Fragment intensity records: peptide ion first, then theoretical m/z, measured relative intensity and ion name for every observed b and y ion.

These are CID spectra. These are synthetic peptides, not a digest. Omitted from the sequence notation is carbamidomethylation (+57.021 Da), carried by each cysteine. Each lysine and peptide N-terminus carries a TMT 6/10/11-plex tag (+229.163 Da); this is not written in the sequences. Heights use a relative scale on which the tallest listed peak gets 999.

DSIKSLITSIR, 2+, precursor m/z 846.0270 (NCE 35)
-----
mass=345.197;height=90 = b1
mass=375.235;height=20 = y3
mass=432.229;height=30 = b2
mass=476.283;height=20 = y4
mass=545.313;height=20 = b3
mass=551.847;height=70 = b6++
mass=573.874;height=30 = y8++
mass=589.367;height=20 = y5
mass=608.389;height=40 = b7++
mass=630.416;height=20 = y9++
mass=658.913;height=60 = b8++
mass=673.932;height=999 = y10++
mass=702.451;height=120 = y6
mass=758.971;height=100 = b10++
mass=789.483;height=200 = y7
mass=902.571;height=40 = b4
mass=989.603;height=30 = b5
mass=1102.687;height=30 = b6
mass=1146.741;height=50 = y8
mass=1215.771;height=40 = b7
mass=1259.825;height=10 = y9
mass=1316.819;height=30 = b8
mass=1346.857;height=60 = y10
mass=1403.851;height=10 = b9
mass=1516.935;height=30 = b10
-----

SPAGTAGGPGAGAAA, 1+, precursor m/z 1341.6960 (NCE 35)
-----
mass=485.292;height=70 = b3
mass=514.262;height=60 = y7
mass=542.314;height=60 = b4
mass=571.283;height=20 = y8
mass=628.305;height=60 = y9
mass=643.361;height=270 = b5
mass=699.342;height=20 = y10
mass=714.398;height=270 = b6
mass=771.420;height=310 = b7
mass=800.390;height=60 = y11
mass=828.441;height=519 = b8
mass=857.411;height=60 = y12
mass=925.494;height=20 = b9
mass=982.516;height=180 = b10
mass=1025.501;height=999 = y14
mass=1053.553;height=589 = b11
mass=1110.574;height=370 = b12
mass=1181.611;height=709 = b13
mass=1252.648;height=769 = b14
-----

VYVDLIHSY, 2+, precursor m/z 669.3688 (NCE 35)
-----
mass=269.113;height=20 = y2
mass=329.239;height=20 = b1
mass=406.172;height=220 = y3
mass=492.302;height=10 = b2
mass=519.256;height=20 = y4
mass=535.316;height=709 = b7++
mass=578.832;height=559 = b8++
mass=591.370;height=30 = b3
mass=632.340;height=120 = y5
mass=706.397;height=310 = b4
mass=747.367;height=10 = y6
mass=819.481;height=300 = b5
mass=932.565;height=999 = b6
mass=1009.499;height=20 = y8
mass=1069.624;height=30 = b7
-----

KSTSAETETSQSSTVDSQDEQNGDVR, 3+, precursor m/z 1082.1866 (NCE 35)
-----
mass=446.236;height=30 = y4
mass=467.292;height=20 = b5++
mass=531.813;height=90 = b6++
mass=560.279;height=80 = y5
mass=574.252;height=10 = y10++
mass=582.337;height=40 = b7++
mass=587.428;height=30 = b1
mass=646.859;height=190 = b8++
mass=688.337;height=90 = y6
mass=697.382;height=140 = b9++
mass=731.824;height=90 = y13++
mass=740.898;height=90 = b10++
mass=775.508;height=10 = b3
mass=804.928;height=170 = b11++
mass=817.380;height=170 = y7
mass=818.856;height=90 = y15++
mass=848.444;height=270 = b12++
mass=862.540;height=20 = b4
mass=882.885;height=140 = y16++
mass=891.960;height=190 = b13++
mass=932.407;height=190 = y8
mass=933.577;height=420 = b5
mass=942.484;height=250 = b14++
mass=976.925;height=20 = y18++
mass=992.018;height=350 = b15++
mass=1041.446;height=20 = y19++
mass=1049.531;height=999 = b16++
mass=1060.465;height=130 = y9
mass=1062.620;height=90 = b6
mass=1093.047;height=10 = b17++
mass=1147.497;height=370 = y10
mass=1157.077;height=240 = b18++
mass=1163.667;height=40 = b7
mass=1214.590;height=320 = b19++
mass=1262.524;height=480 = y11
mass=1279.111;height=190 = b20++
mass=1292.710;height=80 = b8
mass=1343.141;height=190 = b21++
mass=1361.593;height=130 = y12
mass=1393.757;height=60 = b9
mass=1400.162;height=120 = b22++
mass=1428.673;height=70 = b23++
mass=1462.641;height=130 = y13
mass=1480.790;height=40 = b10
mass=1486.186;height=819 = b24++
mass=1535.720;height=240 = b25++
mass=1549.672;height=140 = y14
mass=1608.848;height=40 = b11
mass=1636.704;height=150 = y15
mass=1695.880;height=20 = b12
mass=1764.763;height=30 = y16
mass=1851.795;height=20 = y17
mass=1952.843;height=10 = y18
mass=1983.028;height=20 = b15
-----

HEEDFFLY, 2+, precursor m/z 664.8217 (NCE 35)
-----
mass=295.165;height=230 = y2
mass=367.229;height=10 = b1
mass=370.674;height=30 = b4++
mass=442.234;height=40 = y3
mass=496.272;height=30 = b2
mass=517.743;height=819 = b6++
mass=574.285;height=909 = b7++
mass=589.302;height=20 = y4
mass=625.314;height=70 = b3
mass=740.341;height=130 = b4
mass=887.410;height=500 = b5
mass=1034.478;height=999 = b6
mass=1147.562;height=80 = b7
-----

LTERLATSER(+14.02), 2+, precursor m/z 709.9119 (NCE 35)
-----
mass=289.151;height=30 = y5++
mass=318.177;height=160 = y2
mass=343.254;height=140 = b1
mass=345.693;height=70 = y6++
mass=405.209;height=60 = y3
mass=423.743;height=200 = y7++
mass=444.302;height=90 = b2
mass=457.287;height=30 = b6++
mass=488.265;height=90 = y8++
mass=506.257;height=60 = y4
mass=507.811;height=80 = b7++
mass=538.788;height=140 = y9++
mass=551.327;height=50 = b8++
mass=573.345;height=569 = b3
mass=577.294;height=110 = y5
mass=615.848;height=470 = b9++
mass=690.378;height=220 = y6
mass=729.446;height=160 = b4
mass=842.530;height=50 = b5
mass=846.479;height=290 = y7
mass=913.567;height=90 = b6
mass=1014.615;height=50 = b7
mass=1076.569;height=100 = y9
mass=1101.646;height=100 = b8
mass=1230.689;height=999 = b9
-----